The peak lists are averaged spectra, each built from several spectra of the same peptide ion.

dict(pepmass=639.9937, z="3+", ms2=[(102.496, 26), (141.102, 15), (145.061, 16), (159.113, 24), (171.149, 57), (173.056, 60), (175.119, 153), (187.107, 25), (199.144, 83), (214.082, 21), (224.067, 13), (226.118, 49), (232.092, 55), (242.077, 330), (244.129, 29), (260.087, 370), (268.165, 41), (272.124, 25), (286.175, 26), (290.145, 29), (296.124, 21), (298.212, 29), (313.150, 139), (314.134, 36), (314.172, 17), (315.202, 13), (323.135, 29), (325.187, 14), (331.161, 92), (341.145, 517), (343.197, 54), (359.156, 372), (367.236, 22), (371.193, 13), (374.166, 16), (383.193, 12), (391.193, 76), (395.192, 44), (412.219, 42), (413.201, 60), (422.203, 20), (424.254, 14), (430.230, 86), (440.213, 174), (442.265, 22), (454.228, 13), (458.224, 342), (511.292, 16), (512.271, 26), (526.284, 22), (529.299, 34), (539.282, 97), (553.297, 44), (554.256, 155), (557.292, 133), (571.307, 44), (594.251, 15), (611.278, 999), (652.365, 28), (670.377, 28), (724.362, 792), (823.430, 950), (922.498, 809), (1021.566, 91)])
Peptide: PGLASGDYKLQVGDLDNR
Posterior probability: 60%
Lower-ranked matches: another sequence or form (40%)
Assignments: 175.119 (y1), 268.165 (b3), 557.292 (b11-NH3^2)

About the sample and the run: Derived from Escherichia coli. These are HCD spectra.